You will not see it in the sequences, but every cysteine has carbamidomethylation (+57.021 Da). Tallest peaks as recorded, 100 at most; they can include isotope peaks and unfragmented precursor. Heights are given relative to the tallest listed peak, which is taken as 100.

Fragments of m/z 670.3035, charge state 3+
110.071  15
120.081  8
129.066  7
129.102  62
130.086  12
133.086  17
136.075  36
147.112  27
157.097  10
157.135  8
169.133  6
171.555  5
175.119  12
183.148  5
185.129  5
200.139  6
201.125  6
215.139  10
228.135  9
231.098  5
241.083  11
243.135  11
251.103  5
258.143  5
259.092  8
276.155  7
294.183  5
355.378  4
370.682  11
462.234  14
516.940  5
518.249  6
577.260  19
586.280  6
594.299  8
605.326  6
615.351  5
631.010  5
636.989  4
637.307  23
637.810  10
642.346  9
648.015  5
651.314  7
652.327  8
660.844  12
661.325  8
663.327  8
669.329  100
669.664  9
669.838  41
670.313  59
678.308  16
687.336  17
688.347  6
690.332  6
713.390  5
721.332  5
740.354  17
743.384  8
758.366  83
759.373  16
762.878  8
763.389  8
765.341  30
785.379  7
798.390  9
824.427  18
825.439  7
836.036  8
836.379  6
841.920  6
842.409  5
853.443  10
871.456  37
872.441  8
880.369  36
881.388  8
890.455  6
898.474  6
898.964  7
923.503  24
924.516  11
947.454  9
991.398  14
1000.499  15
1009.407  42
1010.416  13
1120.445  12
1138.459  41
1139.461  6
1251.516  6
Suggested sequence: KQEEATALEEDSTDWEK
Est. probability: 99%
Elemental formula: C84H129N21O36
Precursor error: -1.1 ppm
Bond coverage: 12 of 16
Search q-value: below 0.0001
Protein: Synapse-associated protein 1 (Syap1, Q9D5V6)
Position in protein: 316-332
Observed mass: 2007.889 Da
Order not shown by the fragments: K1-A5
Fragment matches: b2-H2O(2+) = 120.081, y1-H2O = 129.102, y1-NH3 = 130.086, y1 = 147.112, int. AL-CO = 157.135, int. AL = 185.129, int. LE-CO = 215.139, int. EE-CO = 231.098, int. EE-H2O = 241.083, int. LE = 243.135, y2-H2O = 258.143, int. EE = 259.092, y2 = 276.155, b7-H2O(2+) = 370.682, y3 = 462.234, y4 = 577.260, b5 = 586.280, y5 = 678.308, b6 = 687.336, b7-H2O = 740.354, b7 = 758.366, b7 13C = 759.373, y6 = 765.341, b8-H2O = 853.443, b8 = 871.456, y7 = 880.369, y8-H2O = 991.398, b9 = 1000.499, y8 = 1009.407, y8 13C = 1010.416, y9-H2O = 1120.445, y9 = 1138.459, y9 13C = 1139.461

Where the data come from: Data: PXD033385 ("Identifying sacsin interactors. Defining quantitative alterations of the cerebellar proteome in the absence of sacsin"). The study covers Homo sapiens and Mus musculus. Recorded for this sample: strain: C57BL/6; material: cerebellum; genotype: wild type; extract: whole tissue lysate (8 M urea); method: Orbitrap Exploris 480. The proteins were cleaved with trypsin. Fragmentation was carried out by HCD.